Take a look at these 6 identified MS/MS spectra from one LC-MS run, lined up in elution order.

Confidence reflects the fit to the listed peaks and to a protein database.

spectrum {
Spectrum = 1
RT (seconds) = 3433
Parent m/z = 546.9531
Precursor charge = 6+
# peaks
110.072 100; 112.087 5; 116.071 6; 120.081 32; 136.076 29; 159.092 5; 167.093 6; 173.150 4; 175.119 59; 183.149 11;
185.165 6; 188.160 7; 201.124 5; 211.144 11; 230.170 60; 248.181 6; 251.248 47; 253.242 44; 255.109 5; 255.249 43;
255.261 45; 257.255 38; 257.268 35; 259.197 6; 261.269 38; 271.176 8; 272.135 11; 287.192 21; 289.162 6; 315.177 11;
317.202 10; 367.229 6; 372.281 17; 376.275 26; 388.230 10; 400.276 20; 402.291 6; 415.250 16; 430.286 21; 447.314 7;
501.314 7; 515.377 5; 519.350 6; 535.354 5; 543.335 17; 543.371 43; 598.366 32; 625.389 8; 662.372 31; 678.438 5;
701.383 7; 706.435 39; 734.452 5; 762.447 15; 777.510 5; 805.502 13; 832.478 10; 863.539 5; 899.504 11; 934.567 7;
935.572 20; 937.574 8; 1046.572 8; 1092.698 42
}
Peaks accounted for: 376.275 is y1; 447.314 is y2; 287.192 is b1; 415.250 is b2; 625.389 is b4; 762.447 is b5; 899.504 is b6; 1046.572 is b7; 430.286 is y2-NH3; 259.197 is a1; 734.452 is a5; 110.072 is H immonium; 120.081 is F immonium; 136.076 is Y immonium; 230.170 is cleaved tag
Likeliest peptide: [+229.1629]-GQPIHHFVGTSTFSEYTVVHAGC[+45.9877]VAK[+229.1629] 90%

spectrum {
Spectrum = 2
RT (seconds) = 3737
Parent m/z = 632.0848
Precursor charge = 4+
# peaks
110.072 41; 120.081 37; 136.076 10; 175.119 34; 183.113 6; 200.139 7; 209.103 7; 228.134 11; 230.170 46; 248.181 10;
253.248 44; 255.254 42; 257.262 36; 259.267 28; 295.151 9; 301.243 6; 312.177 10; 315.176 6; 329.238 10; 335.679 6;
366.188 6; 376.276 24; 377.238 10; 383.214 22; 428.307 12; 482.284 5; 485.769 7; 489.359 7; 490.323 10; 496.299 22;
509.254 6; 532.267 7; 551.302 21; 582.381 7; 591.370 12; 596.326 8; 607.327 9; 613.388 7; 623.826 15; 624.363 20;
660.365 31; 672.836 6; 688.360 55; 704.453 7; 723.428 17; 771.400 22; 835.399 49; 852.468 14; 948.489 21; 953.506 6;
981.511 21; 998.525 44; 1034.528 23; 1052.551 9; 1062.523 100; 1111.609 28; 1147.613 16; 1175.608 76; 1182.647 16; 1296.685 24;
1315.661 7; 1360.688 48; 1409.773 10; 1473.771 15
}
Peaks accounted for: 175.119 is y1; 312.177 is y2; 383.214 is y3; 496.299 is y4; 624.363 is y5; 723.428 is y6; 852.468 is y7; 981.511 is y8; 1052.551 is y9; 551.302 is b3; 688.360 is b4; 835.399 is b5; 948.489 is b6; 1062.523 is b7; 1175.608 is b8; 623.826 is b9++; 1360.688 is b10; 1473.771 is b11; 295.151 is y2-NH3; 366.188 is y3-NH3; 607.327 is y5-NH3; 1034.528 is y9-H2O; 1147.613 is y10-H2O; 335.679 is b4-H2O++; 771.400 is b5-CH4SO; 998.525 is b7-CH4SO; 1111.609 is b8-CH4SO; 1182.647 is b9-CH4SO; 1296.685 is b10-CH4SO; 1409.773 is b11-CH4SO; 660.365 is a4; 200.139 is int(LN-CO); 209.103 is int(AH); 228.134 is int(LN); 110.072 is H immonium; 120.081 is F immonium; 230.170 is cleaved tag
Likeliest peptide: (tmt)-SFSHM(ox)LNLANLAEEVQIAHR 99%
Mods: a TMT 6/10/11-plex tag on the N-terminus and oxidation on M5

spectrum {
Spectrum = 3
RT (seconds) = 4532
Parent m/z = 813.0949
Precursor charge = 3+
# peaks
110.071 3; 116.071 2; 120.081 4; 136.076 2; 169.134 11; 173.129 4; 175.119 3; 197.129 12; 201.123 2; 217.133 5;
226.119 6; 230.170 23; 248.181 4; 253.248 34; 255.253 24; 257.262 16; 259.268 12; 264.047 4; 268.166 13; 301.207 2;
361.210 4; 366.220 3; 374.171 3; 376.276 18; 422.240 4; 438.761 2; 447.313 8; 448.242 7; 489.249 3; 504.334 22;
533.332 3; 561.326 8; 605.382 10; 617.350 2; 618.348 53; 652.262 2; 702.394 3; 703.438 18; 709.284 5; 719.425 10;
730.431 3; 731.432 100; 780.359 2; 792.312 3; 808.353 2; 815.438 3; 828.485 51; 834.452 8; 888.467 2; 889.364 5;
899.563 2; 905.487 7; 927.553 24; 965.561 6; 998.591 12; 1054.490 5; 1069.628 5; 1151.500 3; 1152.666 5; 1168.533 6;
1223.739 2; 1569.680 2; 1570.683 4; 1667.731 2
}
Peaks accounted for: 376.276 is y1; 447.313 is y2; 504.334 is y3; 605.382 is y4; 719.425 is y5; 834.452 is y6; 905.487 is y7; 1054.490 is y8; 1168.533 is y9; 361.210 is b1; 448.242 is b2; 561.326 is b3; 618.348 is b4; 731.432 is b5; 828.485 is b6; 927.553 is b7; 998.591 is b8; 1069.628 is b9; 702.394 is y5-NH3; 888.467 is y7-NH3; 1151.500 is y9-NH3; 1152.666 is b10-H2O; 533.332 is a3; 703.438 is a5; 899.563 is a7; 169.134 is int(PV-CO); 173.129 is int(SL-CO); 197.129 is int(PV); 201.123 is int(SL); 264.047 is int(NC[+45.9877]); 268.166 is int(GLP); 230.170 is cleaved tag
Likeliest peptide: [+229.1629]-MSLGLPVAATVNC[+45.9877]ADNTGAK[+229.1629] 90%

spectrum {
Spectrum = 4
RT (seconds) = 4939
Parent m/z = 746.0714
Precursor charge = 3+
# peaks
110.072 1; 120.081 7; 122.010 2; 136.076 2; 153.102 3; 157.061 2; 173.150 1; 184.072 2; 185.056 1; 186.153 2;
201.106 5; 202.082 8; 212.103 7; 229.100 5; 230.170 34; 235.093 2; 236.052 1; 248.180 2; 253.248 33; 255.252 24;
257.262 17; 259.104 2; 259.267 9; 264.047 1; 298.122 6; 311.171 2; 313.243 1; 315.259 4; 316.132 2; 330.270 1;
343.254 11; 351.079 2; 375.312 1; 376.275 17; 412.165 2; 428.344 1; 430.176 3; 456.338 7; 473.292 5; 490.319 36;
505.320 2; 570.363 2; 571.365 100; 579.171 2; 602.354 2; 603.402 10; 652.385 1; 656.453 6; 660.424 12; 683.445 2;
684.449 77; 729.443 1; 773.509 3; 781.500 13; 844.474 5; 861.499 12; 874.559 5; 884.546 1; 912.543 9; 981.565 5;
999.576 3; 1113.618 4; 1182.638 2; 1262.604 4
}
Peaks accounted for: 376.275 is y1; 490.319 is y2; 603.402 is y3; 660.424 is y4; 861.499 is y6; 343.254 is b1; 456.338 is b2; 571.365 is b3; 684.449 is b4; 781.500 is b5; 912.543 is b6; 999.576 is b7; 1113.618 is b8; 1262.604 is b9; 473.292 is y2-NH3; 729.443 is y5-H2O; 844.474 is y6-NH3; 981.565 is b7-H2O; 315.259 is a1; 428.344 is a2; 656.453 is a4; 884.546 is a6; 184.072 is int(SN-H2O); 201.106 is int(PM-CO); 202.082 is int(SN); 229.100 is int(PM); 236.052 is int(NC[+45.9877]-CO); 259.104 is int(NSG); 264.047 is int(NC[+45.9877]); 298.122 is int(PMS-H2O); 316.132 is int(PMS); 351.079 is int(SNC[+45.9877]); 430.176 is int(PMSN); 579.171 is int(PMSNC[+45.9877]); 230.170 is cleaved tag
Likeliest peptide: [+229.1629]-LIDIPMSNC[+45.9877]INSGINK[+229.1629] 90%

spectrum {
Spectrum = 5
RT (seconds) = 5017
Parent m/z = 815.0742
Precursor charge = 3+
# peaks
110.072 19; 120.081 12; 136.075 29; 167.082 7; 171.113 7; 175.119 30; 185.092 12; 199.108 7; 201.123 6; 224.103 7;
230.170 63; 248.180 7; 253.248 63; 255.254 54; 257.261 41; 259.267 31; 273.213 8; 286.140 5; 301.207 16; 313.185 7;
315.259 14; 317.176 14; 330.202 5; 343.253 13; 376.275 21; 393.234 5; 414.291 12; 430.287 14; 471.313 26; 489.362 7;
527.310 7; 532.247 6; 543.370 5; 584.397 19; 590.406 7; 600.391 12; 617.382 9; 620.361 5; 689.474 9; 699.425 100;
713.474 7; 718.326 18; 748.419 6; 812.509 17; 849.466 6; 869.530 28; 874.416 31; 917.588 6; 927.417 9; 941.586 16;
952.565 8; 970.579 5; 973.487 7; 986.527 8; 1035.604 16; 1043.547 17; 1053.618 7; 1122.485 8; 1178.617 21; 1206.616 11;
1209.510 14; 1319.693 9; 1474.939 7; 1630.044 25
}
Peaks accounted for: 175.119 is y1; 532.247 is y4; 718.326 is y5; 874.416 is y7; 973.487 is y8; 1122.485 is y9; 1209.510 is y10; 301.207 is b1; 414.291 is b2; 471.313 is b3; 584.397 is b4; 699.425 is b5; 812.509 is b6; 869.530 is b7; 970.579 is b8; 952.565 is b8-H2O; 1053.618 is b9-H2O; 273.213 is a1; 286.140 is int(GID); 136.075 is Y immonium; 230.170 is cleaved tag
Likeliest peptide: [+229.1629]-AIGIDLGTTYSC[+45.9877]VGVWQNDR 90%

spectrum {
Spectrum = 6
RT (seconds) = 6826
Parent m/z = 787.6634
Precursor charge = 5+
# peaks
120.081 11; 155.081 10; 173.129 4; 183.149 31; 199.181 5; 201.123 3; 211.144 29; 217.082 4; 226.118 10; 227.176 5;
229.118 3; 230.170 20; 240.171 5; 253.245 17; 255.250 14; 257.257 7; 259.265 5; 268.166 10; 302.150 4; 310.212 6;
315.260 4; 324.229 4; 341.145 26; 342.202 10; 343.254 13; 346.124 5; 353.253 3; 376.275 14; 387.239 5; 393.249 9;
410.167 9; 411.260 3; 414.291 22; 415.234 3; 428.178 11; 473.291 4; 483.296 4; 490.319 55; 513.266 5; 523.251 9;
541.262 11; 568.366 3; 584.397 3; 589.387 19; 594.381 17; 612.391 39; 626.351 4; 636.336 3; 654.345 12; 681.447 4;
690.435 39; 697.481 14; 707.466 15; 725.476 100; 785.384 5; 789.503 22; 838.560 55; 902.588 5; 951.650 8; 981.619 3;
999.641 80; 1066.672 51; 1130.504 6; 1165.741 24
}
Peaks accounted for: 376.275 is y1; 490.319 is y2; 589.387 is y3; 690.435 is y4; 789.503 is y5; 902.588 is y6; 999.641 is y7; 343.254 is b1; 414.291 is b2; 612.391 is b4; 725.476 is b5; 838.560 is b6; 951.650 is b7; 1066.672 is b8; 1165.741 is b9; 473.291 is y2-NH3; 594.381 is b4-H2O; 707.466 is b5-H2O; 315.260 is a1; 584.397 is a4; 697.481 is a5; 155.081 is int(GP); 173.129 is int(SL-CO); 183.149 is int(PL-CO); 199.181 is int(IL-CO); 201.123 is int(SL); 211.144 is int(PL); 217.082 is int(SE); 226.118 is int(PQ); 227.176 is int(IL); 229.118 is int(LD); 268.166 is int(GPL); 302.150 is int(FGP); 310.212 is int(PIV); 324.229 is int(PLL); 341.145 is int(PQD); 342.202 is int(LLD); 346.124 is int(SEE); 411.260 is int(PIVT); 415.234 is int(IFGP); 428.178 is int(PQDS); 541.262 is int(PQDSL); 654.345 is int(PQDSLI); 120.081 is F immonium; 230.170 is cleaved tag
Likeliest peptide: (tmt)-IAPTILLDVPQDSLIMSEEIFGPLLPIVTVNK(tmt) 90%
Mods: a TMT 6/10/11-plex tag on the N-terminus and a TMT 6/10/11-plex tag on K32

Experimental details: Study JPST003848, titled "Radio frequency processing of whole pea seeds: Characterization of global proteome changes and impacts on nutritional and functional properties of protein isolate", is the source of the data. The specimen is from Lathyrus oleraceus subsp. oleraceus. Conditions of this sample: material: seed protein isolate. Proteolytic enzyme: trypsin. Measurements were performed with Q Exactive as the instrument.